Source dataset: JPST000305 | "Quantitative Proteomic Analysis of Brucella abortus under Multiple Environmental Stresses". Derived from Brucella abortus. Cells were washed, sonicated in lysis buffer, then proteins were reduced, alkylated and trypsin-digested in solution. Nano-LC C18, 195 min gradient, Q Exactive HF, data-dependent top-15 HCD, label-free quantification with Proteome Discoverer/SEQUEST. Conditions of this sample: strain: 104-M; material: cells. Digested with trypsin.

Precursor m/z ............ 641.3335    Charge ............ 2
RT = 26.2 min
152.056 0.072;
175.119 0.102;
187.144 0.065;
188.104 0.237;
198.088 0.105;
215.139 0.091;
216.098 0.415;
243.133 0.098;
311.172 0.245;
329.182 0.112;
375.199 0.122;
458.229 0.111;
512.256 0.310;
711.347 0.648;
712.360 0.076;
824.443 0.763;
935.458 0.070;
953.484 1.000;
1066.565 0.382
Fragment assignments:
175.119: y1
375.199: y3
512.256: y4
711.347: y6
824.443: y7
953.484: y8
1066.565: y9
216.098: b2
329.182: b3
458.229: b4
935.458: y8-H2O
198.088: b2-H2O
311.172: b3-H2O
188.104: a2
187.144: internal TL-CO
215.139: internal TL
243.133: internal LE
Candidate: NTLELAQHAER, 0.99
Chemical formula: C53H88N18O19 | Mass error: +4.0 ppm | Matched intensity: 97% | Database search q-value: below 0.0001 | Protein's organism: Brucella abortus | Residues the ladder does not order: N1-T2, A6-Q7, A9-E10